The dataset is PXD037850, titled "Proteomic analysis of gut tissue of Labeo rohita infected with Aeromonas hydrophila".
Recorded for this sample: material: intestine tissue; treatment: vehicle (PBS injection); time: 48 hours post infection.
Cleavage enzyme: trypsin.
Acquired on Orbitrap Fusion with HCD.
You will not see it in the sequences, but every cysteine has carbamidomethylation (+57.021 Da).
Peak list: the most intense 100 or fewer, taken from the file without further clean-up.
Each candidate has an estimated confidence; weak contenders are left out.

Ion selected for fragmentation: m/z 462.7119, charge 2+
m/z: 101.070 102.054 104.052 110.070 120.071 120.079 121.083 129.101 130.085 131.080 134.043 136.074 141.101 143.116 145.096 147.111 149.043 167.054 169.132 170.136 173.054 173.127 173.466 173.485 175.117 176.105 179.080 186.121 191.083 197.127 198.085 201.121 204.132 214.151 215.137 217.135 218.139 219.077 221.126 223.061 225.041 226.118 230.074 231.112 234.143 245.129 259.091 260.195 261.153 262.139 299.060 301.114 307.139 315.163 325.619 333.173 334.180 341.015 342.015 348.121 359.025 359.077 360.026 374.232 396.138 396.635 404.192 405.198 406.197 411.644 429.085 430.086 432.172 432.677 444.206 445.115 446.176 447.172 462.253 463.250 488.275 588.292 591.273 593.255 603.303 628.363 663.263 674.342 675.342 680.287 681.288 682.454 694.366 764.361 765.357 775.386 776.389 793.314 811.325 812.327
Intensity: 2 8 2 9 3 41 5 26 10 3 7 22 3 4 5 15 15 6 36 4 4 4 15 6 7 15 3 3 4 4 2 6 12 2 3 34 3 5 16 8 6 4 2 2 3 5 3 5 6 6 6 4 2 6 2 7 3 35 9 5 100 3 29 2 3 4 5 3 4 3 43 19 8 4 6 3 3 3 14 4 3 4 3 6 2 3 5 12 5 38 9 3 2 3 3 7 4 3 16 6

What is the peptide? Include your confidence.
IMSMEEGK
Confidence: 99%

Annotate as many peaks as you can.
147.111	y1
204.132	y2
333.173	y3
593.255	y5
680.287	y6
811.325	y7
245.129	b2
129.101	y1-H2O
130.085	y1-NH3
186.121	y2-H2O
315.163	y3-H2O
444.206	y4-H2O
663.263	y6-NH3
793.314	y7-H2O
217.135	a2
348.121	SME internal
102.054	imm. E
104.052	imm. M
218.139	a2 isotope
334.180	y3 isotope
681.288	y6 isotope
812.327	y7 isotope
Looks chimeric with: FTADNLNK, charge 2, m/z 461.74; its peaks: y2 261.153, y4 488.275, y5 603.303, y6 674.342, y7 775.386